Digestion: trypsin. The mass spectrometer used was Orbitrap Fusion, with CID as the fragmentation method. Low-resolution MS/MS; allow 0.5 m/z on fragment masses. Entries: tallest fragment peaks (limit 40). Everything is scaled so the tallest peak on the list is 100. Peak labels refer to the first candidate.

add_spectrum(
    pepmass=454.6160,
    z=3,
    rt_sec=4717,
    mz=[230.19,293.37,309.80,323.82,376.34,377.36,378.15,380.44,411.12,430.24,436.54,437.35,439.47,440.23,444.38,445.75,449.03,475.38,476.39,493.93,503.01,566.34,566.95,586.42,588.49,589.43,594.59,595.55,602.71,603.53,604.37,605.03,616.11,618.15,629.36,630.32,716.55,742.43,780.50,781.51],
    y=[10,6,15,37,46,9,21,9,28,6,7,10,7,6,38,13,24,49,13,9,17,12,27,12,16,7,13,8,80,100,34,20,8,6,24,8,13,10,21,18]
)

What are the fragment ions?
b3++ = 323.82, y1 = 376.34, y1 13C = 377.36, b4++ = 380.44, b5++ = 444.38, prec-H2O+++ = 449.03, y2 = 475.38, y2 13C = 476.39, b6++ = 493.93, y3-NH3 = 586.42, y3 = 603.53, y3 13C = 604.37, b3-NH3 = 629.36, b3-NH3 13C = 630.32, y4 = 716.55

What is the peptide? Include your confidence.
(tmt)-RMEIQVK(tmt) - 0.99